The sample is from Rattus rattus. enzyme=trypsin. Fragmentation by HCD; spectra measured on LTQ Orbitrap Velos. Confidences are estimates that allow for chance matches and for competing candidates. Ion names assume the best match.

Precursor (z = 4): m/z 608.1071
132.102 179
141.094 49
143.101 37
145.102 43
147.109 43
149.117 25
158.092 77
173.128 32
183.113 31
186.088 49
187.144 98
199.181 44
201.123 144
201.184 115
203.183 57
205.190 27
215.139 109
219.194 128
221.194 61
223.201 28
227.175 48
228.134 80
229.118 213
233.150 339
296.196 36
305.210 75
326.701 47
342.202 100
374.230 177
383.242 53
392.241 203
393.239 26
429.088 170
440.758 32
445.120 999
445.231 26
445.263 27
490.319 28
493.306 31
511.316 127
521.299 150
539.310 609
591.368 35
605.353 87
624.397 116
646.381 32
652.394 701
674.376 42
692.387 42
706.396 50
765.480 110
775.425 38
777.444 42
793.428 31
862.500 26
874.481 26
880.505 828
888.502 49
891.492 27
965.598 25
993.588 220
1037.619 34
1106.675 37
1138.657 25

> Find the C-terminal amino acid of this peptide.
That is leucine or isoleucine (L/I).

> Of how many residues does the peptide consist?
17 amino acid residues.

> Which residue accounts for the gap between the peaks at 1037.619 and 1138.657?
A gap of 101.038 fits threonine (T), residue mass 101.048.

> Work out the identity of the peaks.
132.10: y1, 233.15: y2, 1037.62: y7, 1138.66: y8, 605.35: y9^2, 445.26: y14^4, 392.24: b1, 539.31: b2, 652.39: b3, 765.48: b4, 880.51: b5, 993.59: b6, 1106.68: b7, 215.14: y2-18, 521.30: b2-18, 862.50: b5-18, 511.32: a2, 624.40: a3, 965.60: a6, 158.09: internal-NA-28, 173.13: internal-SL-28, 183.11: internal-SL-18, 186.09: internal-NA, 199.18: internal-LL-28, 201.12: internal-SL, 227.18: internal-LL, 228.13: internal-LN, 229.12: internal-LD, 342.20: internal-LLD, 591.37: internal-TGK(+304.21), 692.39: internal-GK(+304.21)DS, 706.40: internal-TGK(+304.21)D, 305.21: whole tag, 393.24: b1 M+1

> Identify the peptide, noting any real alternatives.
(+304.21)-SFLLDLLNATGK(+304.21)DSLTL, probability 99%